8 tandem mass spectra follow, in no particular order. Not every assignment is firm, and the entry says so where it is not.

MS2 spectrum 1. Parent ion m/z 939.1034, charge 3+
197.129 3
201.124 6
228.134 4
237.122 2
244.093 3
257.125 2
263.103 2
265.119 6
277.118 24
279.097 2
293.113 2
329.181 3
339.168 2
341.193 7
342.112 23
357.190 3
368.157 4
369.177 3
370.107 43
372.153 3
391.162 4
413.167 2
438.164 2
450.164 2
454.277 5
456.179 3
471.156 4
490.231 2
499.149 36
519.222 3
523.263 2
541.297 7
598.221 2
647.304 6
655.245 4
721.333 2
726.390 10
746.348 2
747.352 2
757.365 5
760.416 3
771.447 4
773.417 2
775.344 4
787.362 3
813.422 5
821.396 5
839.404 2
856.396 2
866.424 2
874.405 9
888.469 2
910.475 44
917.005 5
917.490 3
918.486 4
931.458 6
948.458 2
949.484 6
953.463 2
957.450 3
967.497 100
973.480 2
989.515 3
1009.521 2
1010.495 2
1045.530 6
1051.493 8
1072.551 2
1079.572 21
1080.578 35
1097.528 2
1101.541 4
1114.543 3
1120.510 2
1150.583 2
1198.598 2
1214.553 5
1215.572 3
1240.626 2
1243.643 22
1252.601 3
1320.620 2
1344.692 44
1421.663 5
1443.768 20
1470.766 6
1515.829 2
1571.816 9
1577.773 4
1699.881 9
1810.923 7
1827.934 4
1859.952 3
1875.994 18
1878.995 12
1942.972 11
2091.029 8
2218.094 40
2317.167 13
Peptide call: C[Trioxidation]AFEVGAFDQGAQVTYLGPSGSQIGHK
ID confidence: probable
Modified residues: trioxidation on C1
Fragment ions: y(10) 967.497, y(9) 910.475, y(13) 1344.692, b(3) 370.107, y(22) 2218.094, b(4) 499.149, y(11) 1080.578, int(FE) 277.118, a(3) 342.112, y(12) 1243.643, y(14) 1443.768, y(23) 2317.167, y(19) 1942.972, y(7) 726.390, y(15) 1571.816, y(17) 1699.881, y(3) 341.193, y(18)-NH3 1810.923, y(20)++ 1045.530, y(10)-H2O 949.484, int(TY) 265.119, int(VT) 201.124, y(4) 454.277, y(8) 813.422, y(18) 1827.934, int(QV) 228.134, b(6) 655.245, int(FDQ) 391.162, a(4) 471.156, int(DQGA) 372.153, int(QVT) 329.181, int(DQ) 244.093, int(TY-CO) 237.122, int(QGA) 257.125, b(5) 598.221, int(FD) 263.103, y(23)-NH3++ 1150.583

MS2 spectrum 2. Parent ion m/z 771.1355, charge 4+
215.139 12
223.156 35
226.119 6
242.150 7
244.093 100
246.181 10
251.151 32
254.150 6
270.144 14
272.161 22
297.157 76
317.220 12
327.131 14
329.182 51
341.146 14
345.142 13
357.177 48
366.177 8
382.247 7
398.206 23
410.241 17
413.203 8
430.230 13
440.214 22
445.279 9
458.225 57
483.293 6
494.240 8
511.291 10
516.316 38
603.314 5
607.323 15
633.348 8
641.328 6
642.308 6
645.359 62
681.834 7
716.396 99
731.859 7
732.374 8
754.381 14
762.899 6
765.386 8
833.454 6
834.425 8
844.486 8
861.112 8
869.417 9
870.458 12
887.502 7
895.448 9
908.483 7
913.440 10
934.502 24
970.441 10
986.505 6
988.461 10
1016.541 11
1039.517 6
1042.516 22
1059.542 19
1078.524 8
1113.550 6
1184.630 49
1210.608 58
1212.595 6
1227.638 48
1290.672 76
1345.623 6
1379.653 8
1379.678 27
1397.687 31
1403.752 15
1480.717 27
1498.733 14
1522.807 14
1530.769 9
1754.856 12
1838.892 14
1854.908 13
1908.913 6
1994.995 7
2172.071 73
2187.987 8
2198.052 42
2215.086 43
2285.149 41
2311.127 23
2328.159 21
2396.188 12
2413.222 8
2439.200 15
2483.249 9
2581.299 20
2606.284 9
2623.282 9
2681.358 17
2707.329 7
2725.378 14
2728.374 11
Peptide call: no confident match

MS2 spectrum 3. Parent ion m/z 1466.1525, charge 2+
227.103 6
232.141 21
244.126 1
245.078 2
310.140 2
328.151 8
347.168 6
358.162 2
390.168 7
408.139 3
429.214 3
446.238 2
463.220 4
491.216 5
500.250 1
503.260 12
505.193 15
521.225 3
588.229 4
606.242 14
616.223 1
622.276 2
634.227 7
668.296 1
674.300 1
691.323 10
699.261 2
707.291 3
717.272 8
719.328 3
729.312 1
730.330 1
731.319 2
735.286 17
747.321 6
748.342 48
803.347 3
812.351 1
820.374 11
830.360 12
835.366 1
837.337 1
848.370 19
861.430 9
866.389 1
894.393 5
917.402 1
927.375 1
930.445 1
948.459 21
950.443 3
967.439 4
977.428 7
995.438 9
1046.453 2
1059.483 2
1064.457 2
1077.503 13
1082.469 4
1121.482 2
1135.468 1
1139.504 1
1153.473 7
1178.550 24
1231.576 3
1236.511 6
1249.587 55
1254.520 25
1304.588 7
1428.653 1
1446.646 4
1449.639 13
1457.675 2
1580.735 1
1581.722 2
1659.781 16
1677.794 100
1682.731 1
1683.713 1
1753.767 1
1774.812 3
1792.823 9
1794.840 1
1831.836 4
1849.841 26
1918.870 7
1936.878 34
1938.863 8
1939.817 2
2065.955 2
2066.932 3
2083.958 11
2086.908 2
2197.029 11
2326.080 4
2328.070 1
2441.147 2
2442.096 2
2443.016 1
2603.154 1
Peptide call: TPEYDELFSGDPIW[Dioxidation]ATESIGGMGVDGR
ID confidence: probable
Modified residues: dioxidation on W14
Fragment ions: y(16) 1677.794, y(13) 1249.587, y(8) 748.342, y(19) 1936.878, y(18) 1849.841, b(11) 1254.520, y(12) 1178.550, y(10) 948.459, y(2) 232.141, b(7) 848.370, b(6) 735.286, y(16)-H2O 1659.781, int(PEYD) 505.193, b(5) 606.242, y(11) 1077.503, y(14)-H2O 1449.639, b(7)-H2O 830.360, y(5) 503.260, y(20) 2083.958, a(7) 820.374, y(21) 2197.029, y(7) 691.323, b(8) 995.438, y(9) 861.430, y(17) 1792.823, b(6)-H2O 717.272, b(3) 328.151, b(8)-H2O 977.428, int(PEY) 390.168, y(19)-H2O 1918.870, int(PEYDEL) 747.321, y(3) 347.168, b(11)-H2O 1236.511, int(PE) 227.103, b(4) 491.216, b(5)-H2O 588.229, b(9) 1082.469, y(18)-H2O 1831.836, y(22) 2326.080, b(13)-H2O 1446.646, a(8) 967.439, a(4) 463.220, y(4)-NH3 429.214, a(6) 707.291, y(13)-H2O 1231.576, y(20)-NH3 2066.932, y(17)-H2O 1774.812, int(YDEL) 521.225, int(EYD) 408.139, b(9)-H2O 1064.457, int(DEL) 358.162, y(11)-H2O 1059.483, b(10)-H2O 1121.482, y(8)-NH3 731.319, y(4) 446.238, int(DE) 245.078, b(3)-H2O 310.140, b(14) 1682.731, y(7)-NH3 674.300, int(PIW[Dioxidation]A) 500.250, y(8)-H2O 730.330, y(15) 1580.735, b(15) 1753.767, y(10)-H2O 930.445

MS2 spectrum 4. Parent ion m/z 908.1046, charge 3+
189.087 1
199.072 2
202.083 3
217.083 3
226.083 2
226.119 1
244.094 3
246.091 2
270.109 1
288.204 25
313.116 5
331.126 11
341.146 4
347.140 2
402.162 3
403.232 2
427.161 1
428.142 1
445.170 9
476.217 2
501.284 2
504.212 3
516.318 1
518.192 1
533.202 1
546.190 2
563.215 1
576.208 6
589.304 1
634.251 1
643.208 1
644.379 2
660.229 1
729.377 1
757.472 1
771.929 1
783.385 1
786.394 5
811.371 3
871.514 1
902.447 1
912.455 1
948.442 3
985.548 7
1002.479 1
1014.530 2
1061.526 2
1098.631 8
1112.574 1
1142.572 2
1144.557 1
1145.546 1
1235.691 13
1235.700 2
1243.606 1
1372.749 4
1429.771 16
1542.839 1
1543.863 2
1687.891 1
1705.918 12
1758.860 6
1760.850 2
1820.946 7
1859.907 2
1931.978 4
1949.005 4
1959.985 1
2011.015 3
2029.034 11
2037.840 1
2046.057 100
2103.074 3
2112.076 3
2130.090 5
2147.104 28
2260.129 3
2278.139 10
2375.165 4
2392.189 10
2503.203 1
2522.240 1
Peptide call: [Carbamyl]-ASENMTPQDYIGHHLNNLQLDLR
ID confidence: probable
Modified residues: carbamylation on the N-terminus
Fragment ions: y(17) 2046.057, y(18) 2147.104, y(2) 288.204, y(12) 1429.771, y(10) 1235.691, y(14) 1705.918, b(3) 331.126, y(17)-NH3 2029.034, y(20) 2392.189, y(19) 2278.139, b(4) 445.170, y(9) 1098.631, y(8) 985.548, y(15) 1820.946, b(5) 576.208, b(3)-H2O 313.116, y(18)-NH3 2130.090, y(20)-NH3 2375.165, y(16)-NH3 1931.978, y(16) 1949.005, y(11) 1372.749, int(PQD) 341.146, int(PQDY) 504.212, y(19)-H2O 2260.129, int(EN) 244.094, b(2) 202.083, int(SE) 217.083, int(SE-H2O) 199.072, y(5) 644.379, y(17)-H2O++ 1014.530, int(NM) 246.091, int(EN-H2O) 226.083, y(3) 403.232, int(NMT) 347.140, b(4)-H2O 427.161, b(6)-NH3 660.229, y(13)++ 771.929, b(4)-NH3 428.142, int(PQ) 226.119, y(4) 516.318, y(21)-H2O 2503.203, int(SE-CO) 189.087

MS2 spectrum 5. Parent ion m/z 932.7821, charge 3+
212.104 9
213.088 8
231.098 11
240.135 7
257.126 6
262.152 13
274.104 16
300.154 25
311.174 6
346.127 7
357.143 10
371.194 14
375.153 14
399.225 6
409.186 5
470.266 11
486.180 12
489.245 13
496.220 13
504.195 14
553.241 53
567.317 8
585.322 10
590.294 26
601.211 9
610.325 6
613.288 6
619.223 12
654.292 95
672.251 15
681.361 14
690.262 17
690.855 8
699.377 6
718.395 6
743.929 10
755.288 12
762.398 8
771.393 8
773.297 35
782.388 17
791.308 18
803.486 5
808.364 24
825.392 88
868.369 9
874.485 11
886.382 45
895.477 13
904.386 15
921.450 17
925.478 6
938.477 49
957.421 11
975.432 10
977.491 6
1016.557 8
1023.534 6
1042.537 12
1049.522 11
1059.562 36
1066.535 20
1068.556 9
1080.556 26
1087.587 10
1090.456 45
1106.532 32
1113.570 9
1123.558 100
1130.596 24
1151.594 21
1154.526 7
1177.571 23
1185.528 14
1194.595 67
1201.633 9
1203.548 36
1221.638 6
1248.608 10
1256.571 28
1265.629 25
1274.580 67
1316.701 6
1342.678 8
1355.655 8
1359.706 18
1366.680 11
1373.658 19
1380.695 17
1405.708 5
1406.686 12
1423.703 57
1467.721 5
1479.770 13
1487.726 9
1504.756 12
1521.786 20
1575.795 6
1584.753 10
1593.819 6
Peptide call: SGETEDATIADLAVGTAAGQIK[Carbamyl]TGSM[Oxidation]SR
ID confidence: probable
Modified residues: carbamylation on K22 and oxidation on M26
Fragment ions: y(10) 1123.558, y(6) 654.292, y(7) 825.392, b(13) 1274.580, y(11) 1194.595, y(14) 1423.703, y(5) 553.241, y(8) 938.477, b(11) 1090.456, b(9)-H2O 886.382, y(10)-CH4SO 1059.562, b(12) 1203.548, b(8)-H2O 773.297, y(10)-NH3 1106.532, b(13)-H2O 1256.571, y(22)-H2O++ 1080.556, y(6)-CH4SO 590.294, y(12) 1265.629, int(IAD) 300.154, y(11)-CH4SO 1130.596, y(7)-NH3 808.364, y(11)-NH3 1177.571, y(9) 1066.535, b(14) 1373.658, b(8) 791.308, y(14)-CH4SO 1359.706, b(7) 690.262, y(8)-NH3 921.450, b(3) 274.104, b(7)-H2O 672.251, b(9) 904.386, b(5) 504.195, b(12)-H2O 1185.528, b(4) 375.153, int(ADLA) 371.194, y(5)-CH4SO 489.245, y(2) 262.152, y(4) 496.220, y(15)-H2O 1504.756, y(14)-NH3 1406.686, b(6) 619.223, b(5)-H2O 486.180, y(13) 1366.680, int(ET) 231.098, b(10)-H2O 957.421, b(4)-H2O 357.143, b(17)-H2O 1584.753, y(12)-NH3 1248.608, b(10) 975.432, b(6)-H2O 601.211, y(12)-CH4SO 1201.633, int(ET-H2O) 213.088, int(TED) 346.127, y(16) 1593.819, int(DLAV) 399.225, int(AGQ) 257.126, y(16)-H2O 1575.795, y(3) 409.186

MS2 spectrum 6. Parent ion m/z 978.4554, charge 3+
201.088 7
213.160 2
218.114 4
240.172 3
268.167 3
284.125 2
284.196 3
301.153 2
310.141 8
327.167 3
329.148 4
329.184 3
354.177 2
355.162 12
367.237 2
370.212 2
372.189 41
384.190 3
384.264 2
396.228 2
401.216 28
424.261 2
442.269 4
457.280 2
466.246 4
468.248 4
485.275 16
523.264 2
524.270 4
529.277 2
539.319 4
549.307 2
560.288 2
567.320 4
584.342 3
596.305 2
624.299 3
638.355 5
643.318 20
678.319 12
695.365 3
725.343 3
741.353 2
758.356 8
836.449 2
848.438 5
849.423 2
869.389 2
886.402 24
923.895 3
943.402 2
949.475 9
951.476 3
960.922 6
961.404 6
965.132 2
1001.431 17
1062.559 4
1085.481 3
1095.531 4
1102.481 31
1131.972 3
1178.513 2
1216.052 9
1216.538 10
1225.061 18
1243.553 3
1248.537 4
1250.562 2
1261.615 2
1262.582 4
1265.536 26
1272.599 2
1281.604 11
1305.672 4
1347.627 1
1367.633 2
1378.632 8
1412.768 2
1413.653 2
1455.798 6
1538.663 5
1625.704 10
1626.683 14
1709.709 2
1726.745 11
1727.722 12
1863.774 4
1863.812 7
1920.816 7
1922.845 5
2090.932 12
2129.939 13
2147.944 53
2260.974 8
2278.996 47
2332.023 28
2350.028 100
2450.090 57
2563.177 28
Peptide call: AEK[Carbamyl]LVAMGGIGHTSC[Carbamidomethyl]LYTDQDNQPER
ID confidence: probable
Modified residues: carbamylation on K3 and carbamidomethylation on C15
Fragment ions: y(21) 2350.028, y(19) 2147.944, y(20) 2278.996, b(3) 372.189, y(9) 1102.481, y(3) 401.216, y(21)-H2O 2332.023, y(10) 1265.536, y(7) 886.402, y(5) 643.318, y(22)++ 1225.061, y(8) 1001.431, b(4) 485.275, y(19)-H2O 2129.939, b(3)-NH3 355.162, y(18) 2090.932, y(14) 1726.745, y(23)++ 1281.604, y(13) 1625.704, y(22)-NH3++ 1216.538, y(22)-H2O++ 1216.052, y(20)-H2O 2260.974, y(6) 758.356, y(11) 1378.632, b(2) 201.088, y(16) 1920.816, y(16)++ 960.922, b(6)-NH3 638.355, y(12) 1538.663, b(4)-NH3 468.248, y(15) 1863.774, b(5)-NH3 567.320, int(LVA) 284.196, b(5) 584.342, y(15)-NH3++ 923.895, y(3)-NH3 384.190, y(14)-NH3 1709.709, int(EK[Carbamyl]) 301.153, y(23)-H2O++ 1272.599, y(4) 529.277, y(7)-NH3 869.389, a(4) 457.280, b(3)-H2O 354.177, int(LV) 213.160, int(K[Carbamyl]LV) 384.264

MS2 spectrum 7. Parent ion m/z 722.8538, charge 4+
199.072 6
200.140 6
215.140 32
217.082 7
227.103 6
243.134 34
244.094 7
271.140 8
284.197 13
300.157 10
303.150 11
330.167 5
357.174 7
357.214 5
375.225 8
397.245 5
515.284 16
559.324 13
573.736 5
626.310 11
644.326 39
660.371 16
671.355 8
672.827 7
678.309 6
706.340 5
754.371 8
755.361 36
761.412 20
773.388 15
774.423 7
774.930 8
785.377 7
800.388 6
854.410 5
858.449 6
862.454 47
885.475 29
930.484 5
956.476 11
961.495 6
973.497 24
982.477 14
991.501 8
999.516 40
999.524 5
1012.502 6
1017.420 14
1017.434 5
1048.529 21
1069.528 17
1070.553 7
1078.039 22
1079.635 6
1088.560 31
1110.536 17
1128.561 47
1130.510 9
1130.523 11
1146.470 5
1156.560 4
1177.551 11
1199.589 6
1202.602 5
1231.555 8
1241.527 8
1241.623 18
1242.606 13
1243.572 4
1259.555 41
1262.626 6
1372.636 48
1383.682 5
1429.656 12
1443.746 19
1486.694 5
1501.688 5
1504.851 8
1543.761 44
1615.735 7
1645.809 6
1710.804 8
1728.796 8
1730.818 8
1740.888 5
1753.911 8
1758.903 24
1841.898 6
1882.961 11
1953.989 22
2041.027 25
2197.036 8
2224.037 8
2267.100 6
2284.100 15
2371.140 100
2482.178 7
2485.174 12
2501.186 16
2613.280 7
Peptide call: unknown

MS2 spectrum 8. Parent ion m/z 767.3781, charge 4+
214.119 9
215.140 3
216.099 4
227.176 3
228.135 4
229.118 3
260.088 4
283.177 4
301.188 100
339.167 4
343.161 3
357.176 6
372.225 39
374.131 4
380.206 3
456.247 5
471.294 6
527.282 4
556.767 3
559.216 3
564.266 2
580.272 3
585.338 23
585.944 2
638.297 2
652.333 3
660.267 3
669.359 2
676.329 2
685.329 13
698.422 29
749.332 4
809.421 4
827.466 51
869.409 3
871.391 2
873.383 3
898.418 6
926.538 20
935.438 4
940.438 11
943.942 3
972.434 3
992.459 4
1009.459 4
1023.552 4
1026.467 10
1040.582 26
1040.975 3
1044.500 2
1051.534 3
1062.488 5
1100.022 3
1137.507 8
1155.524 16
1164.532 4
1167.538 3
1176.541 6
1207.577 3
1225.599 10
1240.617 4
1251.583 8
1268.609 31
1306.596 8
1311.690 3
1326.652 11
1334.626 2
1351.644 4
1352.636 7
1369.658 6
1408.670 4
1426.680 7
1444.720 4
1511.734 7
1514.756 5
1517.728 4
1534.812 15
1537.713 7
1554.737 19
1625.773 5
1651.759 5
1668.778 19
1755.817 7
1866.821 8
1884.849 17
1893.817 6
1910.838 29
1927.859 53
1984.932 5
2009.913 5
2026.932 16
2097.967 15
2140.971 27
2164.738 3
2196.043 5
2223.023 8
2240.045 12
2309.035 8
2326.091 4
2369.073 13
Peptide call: KNHK[Carbamyl]EEMSQLTGQNSGDVNVEINVAPGK
ID confidence: probable
Modified residues: carbamylation on K4
Fragment ions: y(3) 301.188, b(17) 1927.859, y(8) 827.466, y(4) 372.225, b(10) 1268.609, y(7) 698.422, b(17)-NH3 1910.838, b(19) 2140.971, y(10) 1040.582, y(6) 585.338, y(9) 926.538, b(13) 1554.737, b(14) 1668.778, b(9) 1155.524, b(18) 2026.932, b(11)++ 685.329, b(21) 2369.073, b(20) 2240.045, b(7) 940.438, int(VN) 214.119, b(10)-NH3 1251.583, b(9)-H2O 1137.507, b(20)-NH3 2223.023, b(12) 1426.680, b(11)-NH3 1352.636, b(13)-NH3 1537.713, b(15) 1755.817, b(21)-NH3++ 1176.541, y(5) 471.294, int(EIN) 357.176, b(11) 1369.658, b(19)-NH3++ 1062.488, int(NVEI) 456.247, b(18)-NH3 2009.913, b(14)-NH3 1651.759, int(NSGD) 374.131, int(IN) 228.135, int(SGD) 260.088, b(12)-H2O 1408.670, y(3)-H2O 283.177, y(10)-NH3 1023.552, a(10) 1240.617, int(SQ) 216.099, b(8)-H2O 1009.459, b(11)-H2O 1351.644, int(EIN-H2O) 339.167, int(VE) 229.118, b(8)+++ 343.161, y(13) 1311.690, b(15)-H2O++ 869.409, b(3) 380.206, int(LT) 215.140, b(15)+++ 585.944, b(11)-H2O++ 676.329

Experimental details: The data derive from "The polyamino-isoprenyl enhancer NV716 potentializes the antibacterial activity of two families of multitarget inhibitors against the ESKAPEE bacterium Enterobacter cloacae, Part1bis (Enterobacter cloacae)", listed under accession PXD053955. Species of origin: Enterobacter cloacae. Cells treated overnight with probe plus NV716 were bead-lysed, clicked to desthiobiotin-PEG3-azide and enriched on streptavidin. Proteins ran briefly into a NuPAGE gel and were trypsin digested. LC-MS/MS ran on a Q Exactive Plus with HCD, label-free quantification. The protease used was trypsin. Mass spectrometer: Q Exactive Plus. Fragments with a clear isotope pattern were recalculated as singly charged ions.